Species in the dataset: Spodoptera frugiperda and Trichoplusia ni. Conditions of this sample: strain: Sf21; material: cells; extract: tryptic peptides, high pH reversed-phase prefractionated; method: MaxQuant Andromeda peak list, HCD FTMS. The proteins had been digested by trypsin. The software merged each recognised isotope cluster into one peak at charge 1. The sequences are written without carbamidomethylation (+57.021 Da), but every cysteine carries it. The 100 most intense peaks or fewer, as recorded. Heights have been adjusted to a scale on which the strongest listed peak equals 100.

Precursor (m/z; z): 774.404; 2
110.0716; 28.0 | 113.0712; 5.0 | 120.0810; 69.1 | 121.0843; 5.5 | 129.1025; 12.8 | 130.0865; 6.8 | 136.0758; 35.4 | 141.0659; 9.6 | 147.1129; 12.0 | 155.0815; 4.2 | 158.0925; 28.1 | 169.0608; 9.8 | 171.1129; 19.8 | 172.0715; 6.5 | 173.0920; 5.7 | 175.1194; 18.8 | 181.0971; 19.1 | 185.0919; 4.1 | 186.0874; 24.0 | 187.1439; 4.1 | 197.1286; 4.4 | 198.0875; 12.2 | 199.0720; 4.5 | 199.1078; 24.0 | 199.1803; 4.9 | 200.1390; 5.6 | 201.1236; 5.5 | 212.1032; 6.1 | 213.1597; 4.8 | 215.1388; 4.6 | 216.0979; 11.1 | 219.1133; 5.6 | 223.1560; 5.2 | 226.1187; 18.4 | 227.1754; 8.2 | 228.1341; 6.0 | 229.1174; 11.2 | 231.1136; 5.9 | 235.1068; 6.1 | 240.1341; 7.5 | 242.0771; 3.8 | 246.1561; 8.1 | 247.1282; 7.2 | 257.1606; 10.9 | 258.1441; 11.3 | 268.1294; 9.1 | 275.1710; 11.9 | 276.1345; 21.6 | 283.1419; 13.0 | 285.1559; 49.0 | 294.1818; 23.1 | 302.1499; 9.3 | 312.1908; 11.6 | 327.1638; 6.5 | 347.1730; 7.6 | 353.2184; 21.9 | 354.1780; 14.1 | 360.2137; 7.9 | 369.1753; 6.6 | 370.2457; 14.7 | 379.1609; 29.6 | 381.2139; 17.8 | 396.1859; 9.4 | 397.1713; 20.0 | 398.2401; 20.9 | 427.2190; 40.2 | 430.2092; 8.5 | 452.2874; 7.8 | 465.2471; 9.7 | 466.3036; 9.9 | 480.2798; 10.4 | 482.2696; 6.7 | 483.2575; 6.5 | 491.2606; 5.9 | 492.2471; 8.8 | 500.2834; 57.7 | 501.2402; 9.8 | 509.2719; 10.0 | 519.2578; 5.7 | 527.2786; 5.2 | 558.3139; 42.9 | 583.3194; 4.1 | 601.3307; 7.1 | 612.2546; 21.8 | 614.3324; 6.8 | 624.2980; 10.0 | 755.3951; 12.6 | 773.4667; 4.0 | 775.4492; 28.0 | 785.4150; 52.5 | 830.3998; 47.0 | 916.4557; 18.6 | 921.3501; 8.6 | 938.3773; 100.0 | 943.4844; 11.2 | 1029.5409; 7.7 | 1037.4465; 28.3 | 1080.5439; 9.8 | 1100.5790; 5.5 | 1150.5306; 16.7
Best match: GAFATALMPSTPQQK
Conf.: 90%
Modifications: none
Elemental formula: C68H110N18O21S
Share of listed intensity explained: 26%
Bonds covered: 10 of 14
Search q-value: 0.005
Source protein: CCR4-NOT transcription complex subunit 1 (SFRICE_012467, A0A2H1WND9)
Organism: Spodoptera frugiperda
Order not fixed by the main ion series: G1-F3, P9-S10, P12-Q13
Fragment ions: 147.1129 is y1; 275.1710 is y2; 500.2834 is y4; 601.3307 is y5; 785.4150 is y7; 916.4557 is y8; 1029.5409 is y9; 1100.5790 is y10; 276.1345 is b3; 347.1730 is b4; 519.2578 is b6; 129.1025 is y1-H2O; 130.0865 is y1-NH3; 257.1606 is y2-H2O; 258.1441 is y2-NH3; 482.2696 is y4-H2O; 483.2575 is y4-NH3; 583.3194 is y5-H2O; 430.2092 is b5-H2O; 614.3324 is b7-H2O; 491.2606 is a6; 327.1638 is int(TPQ); 354.1780 is int(PQQ); 120.0810 is imm(F); 121.0843 is imm(F) isotope